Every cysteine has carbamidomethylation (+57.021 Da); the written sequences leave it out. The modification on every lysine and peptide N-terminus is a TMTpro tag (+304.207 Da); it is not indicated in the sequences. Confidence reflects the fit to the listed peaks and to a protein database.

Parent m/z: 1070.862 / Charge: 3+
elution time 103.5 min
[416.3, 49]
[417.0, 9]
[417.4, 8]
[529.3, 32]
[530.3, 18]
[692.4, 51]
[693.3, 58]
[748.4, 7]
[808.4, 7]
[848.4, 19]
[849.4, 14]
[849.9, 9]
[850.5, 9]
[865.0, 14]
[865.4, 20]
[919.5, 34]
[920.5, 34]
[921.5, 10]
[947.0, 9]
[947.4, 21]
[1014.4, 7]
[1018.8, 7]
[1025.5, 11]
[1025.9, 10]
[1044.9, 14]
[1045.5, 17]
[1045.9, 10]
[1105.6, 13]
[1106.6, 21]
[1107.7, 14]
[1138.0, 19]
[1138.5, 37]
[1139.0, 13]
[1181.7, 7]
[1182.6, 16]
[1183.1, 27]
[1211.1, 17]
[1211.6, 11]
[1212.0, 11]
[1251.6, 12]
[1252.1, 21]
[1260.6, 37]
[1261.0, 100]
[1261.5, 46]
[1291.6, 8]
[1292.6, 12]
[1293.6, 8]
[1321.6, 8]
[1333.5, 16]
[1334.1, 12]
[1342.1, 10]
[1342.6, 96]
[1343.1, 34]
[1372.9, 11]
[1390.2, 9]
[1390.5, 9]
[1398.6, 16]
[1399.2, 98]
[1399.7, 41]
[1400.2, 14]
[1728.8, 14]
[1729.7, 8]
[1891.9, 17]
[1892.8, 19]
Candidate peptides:
* EALEAESAWCYLYGTGSVAGVYLPGSR (prob. 90%)
Mods: only the fixed ones
Elemental formula: C138[13C]7H217N33[15N]2O45S
Monoisotopic mass: 3209.5664 Da
Bond coverage: 9 of 26
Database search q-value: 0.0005
Residues the ladder does not order: E1-E6, S7-W9, C10-Y11, L12-S17, G20-V21, P24-R27
Identified fragments:
ion	m/z
y4	416.3
y5	529.3
y6	692.4
b11 2+	808.4
y8	848.4
y9	919.5
b6	947.4
y10	1018.8
y11 or b8	1105.6
b21 2+	1260.6
b9	1291.6
b22 2+	1342.1
b23 2+	1398.6

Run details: Origin (species): Homo sapiens. Sample conditions: material: cultured cells; mixed conditions: mesothelioma patient-derived cell lines 7T, 8T, 13T and healthy primary control cells. Enzyme: trypsin. Fragmentation was carried out by CID, with Orbitrap Fusion Lumos as the instrument. The fragment scans are low resolution (about ±0.5 m/z).